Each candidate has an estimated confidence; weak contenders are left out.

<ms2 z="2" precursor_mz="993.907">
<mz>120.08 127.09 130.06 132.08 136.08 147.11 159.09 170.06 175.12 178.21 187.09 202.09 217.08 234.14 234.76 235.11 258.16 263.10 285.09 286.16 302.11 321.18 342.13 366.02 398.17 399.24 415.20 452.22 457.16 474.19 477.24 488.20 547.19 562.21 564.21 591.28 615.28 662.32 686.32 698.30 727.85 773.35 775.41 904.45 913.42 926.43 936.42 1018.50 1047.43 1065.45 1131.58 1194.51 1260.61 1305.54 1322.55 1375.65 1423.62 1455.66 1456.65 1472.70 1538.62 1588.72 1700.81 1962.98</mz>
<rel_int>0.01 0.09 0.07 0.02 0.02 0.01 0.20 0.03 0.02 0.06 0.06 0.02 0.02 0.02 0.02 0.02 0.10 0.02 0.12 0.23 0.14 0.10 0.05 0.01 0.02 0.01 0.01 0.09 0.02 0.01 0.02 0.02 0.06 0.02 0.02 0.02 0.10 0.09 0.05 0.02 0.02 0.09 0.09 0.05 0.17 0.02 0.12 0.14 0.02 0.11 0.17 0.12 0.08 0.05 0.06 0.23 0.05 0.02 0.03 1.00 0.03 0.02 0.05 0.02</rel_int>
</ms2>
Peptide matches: {"WDFDTQEEYSAYMSSK": "very high"}
Formula: C88H119N19O32S | Bonds covered: 14 of 15 | Neutral mass: 1985.799 Da | Order not shown by the fragments: W1-D2
Peak identities: imm(F) 120.08; imm(Y) 136.08; y_1 147.11; imm(W) 159.09; y_2 234.14; b_2 302.11; y_3 321.18; y_4 452.22; b_4 564.21; y_5 615.28; y_6 686.32; y_7 773.35; y_8 936.42; y_9-H2O 1047.43; y_9 1065.45; y_10 1194.51; y_11-NH3 1305.54; y_11 1322.55; y_12 1423.62; y_13 1538.62

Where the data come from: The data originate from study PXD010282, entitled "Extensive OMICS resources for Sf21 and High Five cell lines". Species in the dataset: Spodoptera frugiperda and Trichoplusia ni. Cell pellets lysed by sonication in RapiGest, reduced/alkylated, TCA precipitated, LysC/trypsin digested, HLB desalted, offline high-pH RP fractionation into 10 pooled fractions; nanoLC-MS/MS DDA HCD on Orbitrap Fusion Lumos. Conditions of this sample: strain: High Five; material: cells; extract: tryptic peptides, high pH reversed-phase prefractionated; method: MaxQuant Andromeda peak list, HCD FTMS. enzyme=trypsin. Charge deconvolution was applied to those fragments whose charge was readable.